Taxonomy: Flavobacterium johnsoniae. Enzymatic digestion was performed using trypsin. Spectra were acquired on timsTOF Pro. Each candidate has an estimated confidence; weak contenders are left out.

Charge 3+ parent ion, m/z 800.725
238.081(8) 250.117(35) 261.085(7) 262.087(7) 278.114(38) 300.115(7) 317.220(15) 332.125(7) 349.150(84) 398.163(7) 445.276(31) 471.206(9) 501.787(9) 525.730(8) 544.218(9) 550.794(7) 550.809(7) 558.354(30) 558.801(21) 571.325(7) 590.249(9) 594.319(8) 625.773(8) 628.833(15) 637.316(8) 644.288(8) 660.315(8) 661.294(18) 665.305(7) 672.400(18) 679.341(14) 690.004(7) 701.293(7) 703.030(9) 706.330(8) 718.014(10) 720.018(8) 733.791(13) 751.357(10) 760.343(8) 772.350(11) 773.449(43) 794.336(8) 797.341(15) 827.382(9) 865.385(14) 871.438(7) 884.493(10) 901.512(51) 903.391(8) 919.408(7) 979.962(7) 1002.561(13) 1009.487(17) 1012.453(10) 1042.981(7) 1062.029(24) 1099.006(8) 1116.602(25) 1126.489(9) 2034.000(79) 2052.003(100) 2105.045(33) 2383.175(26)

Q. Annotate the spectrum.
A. 317.220 [y3], 445.276 [y4], 558.354 [y5], 672.400 [y6], 773.449 [y7], 901.512 [y8], 1002.561 [y9], 501.787 [y9^2], 1116.602 [y10], 558.801 [y10^2], 594.319 [y11^2], 2052.003 [y19], 1062.029 [y20^2], 278.114 [b2], 349.150 [b3], 661.294 [b6], 865.385 [b8], 1012.453 [b9], 1126.489 [b10], 884.493 [y8-NH3], 628.833 [y12-H2O^2], 2034.000 [y19-H2O], 2105.045 [y20-H2O], 261.085 [b2-NH3], 332.125 [b3-NH3], 701.293 [b7-NH3], 250.117 [a2]

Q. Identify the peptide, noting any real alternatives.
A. NYAPNTGFFNSANTQTNLQLGK
Confidence: 0.99

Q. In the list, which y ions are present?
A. y3, y4, y5, y6, y7, y8, y9, y10, y11, y19 and y20.

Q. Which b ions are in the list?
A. b2, b3, b6, b8, b9 and b10.